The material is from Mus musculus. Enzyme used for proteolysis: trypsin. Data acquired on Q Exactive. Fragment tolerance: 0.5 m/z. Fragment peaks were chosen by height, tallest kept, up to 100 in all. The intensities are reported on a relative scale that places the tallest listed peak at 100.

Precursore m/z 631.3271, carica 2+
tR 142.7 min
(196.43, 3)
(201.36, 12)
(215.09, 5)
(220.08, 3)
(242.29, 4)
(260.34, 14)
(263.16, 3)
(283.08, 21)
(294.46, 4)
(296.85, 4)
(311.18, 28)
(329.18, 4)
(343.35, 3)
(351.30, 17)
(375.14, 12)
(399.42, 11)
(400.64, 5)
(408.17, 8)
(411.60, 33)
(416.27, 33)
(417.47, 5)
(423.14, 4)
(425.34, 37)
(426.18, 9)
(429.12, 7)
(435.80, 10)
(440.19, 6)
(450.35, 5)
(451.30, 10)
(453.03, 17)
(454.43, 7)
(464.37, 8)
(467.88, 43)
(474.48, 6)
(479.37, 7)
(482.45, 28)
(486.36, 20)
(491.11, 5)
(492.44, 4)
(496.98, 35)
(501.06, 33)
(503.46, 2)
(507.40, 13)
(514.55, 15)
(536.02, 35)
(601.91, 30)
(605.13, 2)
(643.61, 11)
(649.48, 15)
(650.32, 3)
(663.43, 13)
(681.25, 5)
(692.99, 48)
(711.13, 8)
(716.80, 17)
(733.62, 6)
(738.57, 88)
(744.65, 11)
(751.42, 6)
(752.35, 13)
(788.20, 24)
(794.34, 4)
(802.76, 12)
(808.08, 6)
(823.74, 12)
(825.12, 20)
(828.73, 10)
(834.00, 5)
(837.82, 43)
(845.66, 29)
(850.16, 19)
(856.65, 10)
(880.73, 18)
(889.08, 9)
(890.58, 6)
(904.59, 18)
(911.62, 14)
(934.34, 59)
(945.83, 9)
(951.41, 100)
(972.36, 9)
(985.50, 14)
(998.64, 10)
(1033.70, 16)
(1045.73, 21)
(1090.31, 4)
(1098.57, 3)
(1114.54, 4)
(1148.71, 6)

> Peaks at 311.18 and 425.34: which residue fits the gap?
Here the gap is 114.16, a match for asparagine (N) with its residue mass of 114.04.

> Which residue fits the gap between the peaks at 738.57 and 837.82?
The separation is 99.25, consistent with valine (V) at residue mass 99.07.

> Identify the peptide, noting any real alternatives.
1. FYNVDISYLK (confidence 99%)

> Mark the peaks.
242.29	y2-H2O
260.34	y2
283.08	a2
311.18	b2
408.17	b3-NH3
425.34	b3
426.18	b3 M+1
492.44	y4-H2O
507.40	b4-NH3
738.57	y6
752.35	b6
837.82	y7
951.41	y8
985.50	b8-NH3
1098.57	b9-NH3